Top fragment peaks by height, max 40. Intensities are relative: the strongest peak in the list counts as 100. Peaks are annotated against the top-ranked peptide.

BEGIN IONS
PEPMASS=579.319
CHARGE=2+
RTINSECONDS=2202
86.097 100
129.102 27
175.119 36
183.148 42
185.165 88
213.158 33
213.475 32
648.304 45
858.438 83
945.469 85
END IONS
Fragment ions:
m/z 175.119: y_1
m/z 648.304: y_7
m/z 858.438: y_9
m/z 945.469: y_10
m/z 213.158: b_2
m/z 185.165: a_2
m/z 86.097: Imm-L/I
Rank 1: LVSPIQSSGGGR
Probability: 0.90
Molecular formula: C48H84N16O17; Calculated monoisotopic mass: 1156.6200 Da; Order not shown by the fragments: L1-V2, P4-I5, Q6-G11

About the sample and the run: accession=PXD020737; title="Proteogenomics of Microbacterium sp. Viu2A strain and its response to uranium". Species sampled: Microbacterium sp. Sample conditions: strain: Viu2A. The peptides come from proteins digested with trypsin. The mass spectrometer used for acquisition was Q Exactive HF.